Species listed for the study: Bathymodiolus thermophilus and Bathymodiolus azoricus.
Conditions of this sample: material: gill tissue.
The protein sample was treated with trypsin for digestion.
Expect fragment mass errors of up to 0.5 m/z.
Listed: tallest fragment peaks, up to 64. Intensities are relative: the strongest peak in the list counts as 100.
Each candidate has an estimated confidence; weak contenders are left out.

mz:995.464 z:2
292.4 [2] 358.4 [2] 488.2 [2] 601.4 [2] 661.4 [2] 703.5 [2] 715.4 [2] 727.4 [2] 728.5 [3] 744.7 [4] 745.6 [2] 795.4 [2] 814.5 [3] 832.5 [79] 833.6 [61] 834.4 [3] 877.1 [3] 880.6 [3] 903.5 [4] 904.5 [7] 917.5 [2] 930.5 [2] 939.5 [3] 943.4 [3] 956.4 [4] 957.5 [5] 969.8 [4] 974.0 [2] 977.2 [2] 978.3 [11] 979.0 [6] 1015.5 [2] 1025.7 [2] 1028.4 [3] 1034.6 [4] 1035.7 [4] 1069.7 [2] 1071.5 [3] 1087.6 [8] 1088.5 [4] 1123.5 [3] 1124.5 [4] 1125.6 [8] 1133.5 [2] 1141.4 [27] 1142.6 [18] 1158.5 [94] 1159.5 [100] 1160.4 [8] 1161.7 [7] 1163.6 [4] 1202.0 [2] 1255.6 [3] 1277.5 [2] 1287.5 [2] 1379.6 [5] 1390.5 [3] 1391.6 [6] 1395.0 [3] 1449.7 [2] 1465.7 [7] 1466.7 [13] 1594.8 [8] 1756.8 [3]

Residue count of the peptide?
A total of 17 residues.

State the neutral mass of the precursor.
1988.913 Da, calculated as (m/z − 1.00728) × 2.

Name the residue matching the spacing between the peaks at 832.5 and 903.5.
Difference 71.0, in line with alanine (A) (residue mass 71.0).

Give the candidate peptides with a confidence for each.
ELDEINNQMAPPLQYQS
Match confidence: very high, 99%
Other contenders: none

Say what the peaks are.
- y(7)-H2O, 814.5
- y(7), 832.5
- y(8), 903.5
- b(8)-NH3, 939.5
- b(8), 956.4
- y(9), 1034.6
- b(9), 1087.6
- b(9) M+1, 1088.5
- b(10)-NH3, 1141.4
- b(10), 1158.5
- b(11), 1255.6
- b(13), 1465.7
- b(15), 1756.8

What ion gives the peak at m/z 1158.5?
That's b(10) at m/z 1158.5, in other words the first 10 residues (ELDEINNQMA), charge 1+.

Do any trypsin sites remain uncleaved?
Zero missed sites.

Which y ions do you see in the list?
y7, y8 and y9.